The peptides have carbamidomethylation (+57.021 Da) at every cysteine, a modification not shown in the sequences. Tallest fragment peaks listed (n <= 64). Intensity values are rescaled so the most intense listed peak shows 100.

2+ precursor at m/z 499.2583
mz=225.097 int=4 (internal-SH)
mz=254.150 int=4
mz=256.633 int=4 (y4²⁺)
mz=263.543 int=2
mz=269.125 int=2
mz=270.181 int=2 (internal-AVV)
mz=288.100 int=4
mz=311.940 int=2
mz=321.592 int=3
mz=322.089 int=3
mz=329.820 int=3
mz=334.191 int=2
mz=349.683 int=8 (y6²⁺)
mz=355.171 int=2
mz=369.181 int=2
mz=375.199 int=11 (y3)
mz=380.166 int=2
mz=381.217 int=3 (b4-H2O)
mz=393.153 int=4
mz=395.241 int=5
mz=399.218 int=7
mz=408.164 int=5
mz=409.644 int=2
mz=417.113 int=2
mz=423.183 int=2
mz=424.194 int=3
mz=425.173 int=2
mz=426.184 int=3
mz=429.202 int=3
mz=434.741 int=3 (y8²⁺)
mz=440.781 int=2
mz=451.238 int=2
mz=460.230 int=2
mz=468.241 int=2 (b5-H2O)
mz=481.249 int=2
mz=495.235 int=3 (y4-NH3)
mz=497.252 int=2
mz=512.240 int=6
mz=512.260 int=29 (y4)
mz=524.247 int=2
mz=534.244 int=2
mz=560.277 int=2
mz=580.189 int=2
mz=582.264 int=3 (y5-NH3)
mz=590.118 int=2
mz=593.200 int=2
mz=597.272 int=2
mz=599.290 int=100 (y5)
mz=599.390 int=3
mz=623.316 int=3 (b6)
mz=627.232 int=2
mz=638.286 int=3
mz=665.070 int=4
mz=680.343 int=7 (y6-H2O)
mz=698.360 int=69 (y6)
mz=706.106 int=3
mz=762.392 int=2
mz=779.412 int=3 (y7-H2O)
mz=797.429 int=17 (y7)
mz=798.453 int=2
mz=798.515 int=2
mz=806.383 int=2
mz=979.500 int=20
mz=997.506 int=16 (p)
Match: EAVVSHAER (confidence 99%)
Modified residues: none; Theoretical neutral mass: 996.4989 Da; Explained intensity: 67%; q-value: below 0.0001; From protein: Kinesin (BruAb1_1029, Q57DA5); Position in protein: 333-341; Protein's organism: Brucella abortus; Measured neutral mass: 996.502 Da; Order not shown by the fragments: A7-R9

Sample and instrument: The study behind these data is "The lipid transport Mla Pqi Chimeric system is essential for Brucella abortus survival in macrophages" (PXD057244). The analysed material came from Brucella abortus. Digestion: trypsin. Instrument used: timsTOF Pro.